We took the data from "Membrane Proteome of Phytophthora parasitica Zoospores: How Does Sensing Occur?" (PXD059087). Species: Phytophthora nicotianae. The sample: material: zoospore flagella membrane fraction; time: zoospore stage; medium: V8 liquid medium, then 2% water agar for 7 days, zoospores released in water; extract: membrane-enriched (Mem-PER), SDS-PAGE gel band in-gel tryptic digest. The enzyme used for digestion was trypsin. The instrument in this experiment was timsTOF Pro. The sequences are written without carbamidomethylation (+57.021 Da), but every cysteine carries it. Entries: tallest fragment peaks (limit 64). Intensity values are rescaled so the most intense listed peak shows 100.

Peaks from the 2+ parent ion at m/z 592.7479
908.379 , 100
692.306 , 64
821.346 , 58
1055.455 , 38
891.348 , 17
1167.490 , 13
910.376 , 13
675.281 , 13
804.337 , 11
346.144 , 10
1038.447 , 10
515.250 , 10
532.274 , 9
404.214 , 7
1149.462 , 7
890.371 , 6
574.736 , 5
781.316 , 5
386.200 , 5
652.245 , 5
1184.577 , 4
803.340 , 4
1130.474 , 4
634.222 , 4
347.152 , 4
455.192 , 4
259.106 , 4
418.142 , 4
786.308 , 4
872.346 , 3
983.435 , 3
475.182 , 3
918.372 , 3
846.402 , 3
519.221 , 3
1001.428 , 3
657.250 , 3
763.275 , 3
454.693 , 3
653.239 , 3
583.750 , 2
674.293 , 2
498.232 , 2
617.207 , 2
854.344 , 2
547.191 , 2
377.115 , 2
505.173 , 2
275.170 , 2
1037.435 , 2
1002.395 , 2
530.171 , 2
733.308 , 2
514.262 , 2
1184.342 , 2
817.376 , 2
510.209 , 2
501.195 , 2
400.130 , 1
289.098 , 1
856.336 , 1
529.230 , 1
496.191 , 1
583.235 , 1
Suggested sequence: [+42.0106]-SFSECQEQK
Conf.: secure
Modified residues: acetylation on the N-terminus | Calculated monoisotopic mass: 1183.4816 Da | Precursor mass error: -0.3 ppm | Share of listed intensity explained: 72% | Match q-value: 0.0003 | Protein: Elicitin protein SOL2C-D-E (AM587_10014424, W2GDH4) | Residues: 2-10 | Observed mass: 1183.481 Da | Residues whose order the peaks leave open: Q8-K9
Peak labels:
* 908.379 = y7
* 692.306 = y5
* 821.346 = y6
* 1055.455 = y8
* 891.348 = y7-NH3
* 675.281 = y5-NH3
* 346.144 = b3-H2O
* 515.250 = y4-NH3
* 532.274 = y4
* 404.214 = y3
* 890.371 = y7-H2O
* 386.200 = y3-H2O
* 803.340 = y6-H2O
* 259.106 = b2-H2O
* 418.142 = int(ECQ)
* 475.182 = b4-H2O
* 519.221 = y8-H2O++
* 763.275 = b6-H2O
* 454.693 = y7++
* 674.293 = y5-H2O
* 377.115 = int(SEC)
* 505.173 = int(SECQ)
* 275.170 = y2
* 1037.435 = y8-H2O
* 514.262 = y4-H2O
* 400.130 = int(ECQ-H2O)
* 289.098 = int(CQ)